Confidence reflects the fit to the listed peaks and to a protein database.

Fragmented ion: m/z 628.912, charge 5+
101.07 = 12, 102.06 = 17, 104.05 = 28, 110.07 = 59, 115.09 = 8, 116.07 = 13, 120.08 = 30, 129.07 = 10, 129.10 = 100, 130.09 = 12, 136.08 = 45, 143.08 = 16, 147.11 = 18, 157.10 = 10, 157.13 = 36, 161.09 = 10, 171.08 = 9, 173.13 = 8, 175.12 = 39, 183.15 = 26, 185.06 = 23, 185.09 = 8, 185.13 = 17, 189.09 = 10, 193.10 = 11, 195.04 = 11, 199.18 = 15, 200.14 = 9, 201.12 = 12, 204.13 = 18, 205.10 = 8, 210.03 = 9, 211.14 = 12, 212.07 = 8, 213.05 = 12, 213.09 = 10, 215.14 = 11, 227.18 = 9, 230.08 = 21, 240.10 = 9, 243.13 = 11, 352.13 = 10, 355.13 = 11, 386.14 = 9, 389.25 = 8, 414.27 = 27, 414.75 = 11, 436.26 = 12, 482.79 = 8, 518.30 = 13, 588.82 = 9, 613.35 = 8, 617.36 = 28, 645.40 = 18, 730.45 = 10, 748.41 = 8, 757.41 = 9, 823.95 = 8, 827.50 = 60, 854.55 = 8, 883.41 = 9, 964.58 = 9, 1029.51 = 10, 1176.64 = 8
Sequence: DNSTMGYMMAKKHLEINPDHPIVETLR (fairly high)
Formula: C135H218N38O42S3; Calculated monoisotopic mass: 3139.5253 Da; Share of listed intensity explained: 36%; Protein: Heat shock protein HSP 90-beta (HSP90AB1, P08238); Species: Homo sapiens; Precursor neutral mass: 3139.524 Da
Identified fragments:
101.07 = 12 = ?, 102.06 = 17 = immonium E, 104.05 = 28 = immonium M, 110.07 = 59 = immonium H, 115.09 = 8 = ?, 116.07 = 13 = ?, 120.08 = 30 = ?, 129.07 = 10 = ?, 129.10 = 100 = ?, 130.09 = 12 = ?, 136.08 = 45 = immonium Y, 143.08 = 16 = ?, 147.11 = 18 = ?, 157.10 = 10 = ?, 157.13 = 36 = ?, 161.09 = 10 = ?, 171.08 = 9 = ?, 173.13 = 8 = ?, 175.12 = 39 = y1, 183.15 = 26 = ?, 185.06 = 23 = ?, 185.09 = 8 = ?, 185.13 = 17 = ?, 189.09 = 10 = ?, 193.10 = 11 = ?, 195.04 = 11 = ?, 199.18 = 15 = ?, 200.14 = 9 = ?, 201.12 = 12 = ?, 204.13 = 18 = ?, 205.10 = 8 = ?, 210.03 = 9 = ?, 211.14 = 12 = ?, 212.07 = 8 = b2-H2O, 213.05 = 12 = b2-NH3, 213.09 = 10 = ?, 215.14 = 11 = ?, 227.18 = 9 = ?, 230.08 = 21 = b2, 240.10 = 9 = ?, 243.13 = 11 = ?, 352.13 = 10 = int(MGY), 355.13 = 11 = ?, 386.14 = 9 = ?, 389.25 = 8 = y3, 414.27 = 27 = ?, 414.75 = 11 = ?, 436.26 = 12 = ?, 482.79 = 8 = y8++, 518.30 = 13 = y4, 588.82 = 9 = y10++, 613.35 = 8 = ?, 617.36 = 28 = y5, 645.40 = 18 = ?, 730.45 = 10 = y6, 748.41 = 8 = ?, 757.41 = 9 = ?, 823.95 = 8 = ?, 827.50 = 60 = y7, 854.55 = 8 = ?, 883.41 = 9 = ?, 964.58 = 9 = ?, 1029.51 = 10 = ?, 1176.64 = 8 = y10

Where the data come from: Organism of origin: Homo sapiens. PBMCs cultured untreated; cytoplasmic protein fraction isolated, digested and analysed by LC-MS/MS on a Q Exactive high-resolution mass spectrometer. Sample details: material: peripheral blood mononuclear cells; treatment: untreated control; extract: cytoplasmic proteins; method: LC-MS/MS, Q Exactive. Digested with trypsin. The method of fragmentation was HCD.